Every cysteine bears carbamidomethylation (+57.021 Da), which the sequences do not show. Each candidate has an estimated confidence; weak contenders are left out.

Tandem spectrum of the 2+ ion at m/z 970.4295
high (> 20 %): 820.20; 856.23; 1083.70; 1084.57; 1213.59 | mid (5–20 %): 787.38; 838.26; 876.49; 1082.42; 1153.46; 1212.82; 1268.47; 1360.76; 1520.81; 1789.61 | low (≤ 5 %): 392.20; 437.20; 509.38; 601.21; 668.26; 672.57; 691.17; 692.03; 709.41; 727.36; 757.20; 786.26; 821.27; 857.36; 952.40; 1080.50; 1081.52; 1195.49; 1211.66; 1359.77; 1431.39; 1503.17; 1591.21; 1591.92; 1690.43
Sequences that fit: {"STCACFEPSLDYCVVK[Label:2H(4)]": "99%"}
Modifications: a SILAC label on K16
Formula: C82H122[2H]4N20O28S3
Monoisotopic mass: 1938.8464 Da
Cleavages seen: 10 of 15
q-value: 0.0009
Measured neutral mass: 1938.844 Da
Ion assignments: a4 = 392.20; y4 = 509.38; b6-H2O = 709.41; b6 = 727.36; y6 = 787.38; b7-H2O = 838.26; b7 = 856.23; b7 isotope = 857.36; y14++ = 876.49; y9 = 1084.57; b10 = 1153.46; y10-H2O = 1195.49; y10 = 1213.59; b11 = 1268.47; y11 = 1360.76; b12 = 1431.39; y12 = 1520.81; y13 = 1591.92; b15 = 1789.61

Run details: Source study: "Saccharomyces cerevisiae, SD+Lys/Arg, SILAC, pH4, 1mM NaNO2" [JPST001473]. Organism of origin: Saccharomyces cerevisiae. Conditions of this sample: material: whole cells; medium: SD medium pH 4.0 with arginine and lysine; time: 1 h; extract: SDS-PAGE gel slice, trypsin digest; silac mix: light untreated control and heavy 1 mM NaNO2. Enzyme used for proteolysis: trypsin. The measurements used LTQ Orbitrap as the mass spectrometer and CID for fragmentation. Fragment masses are of low resolution, good to about 0.5 m/z.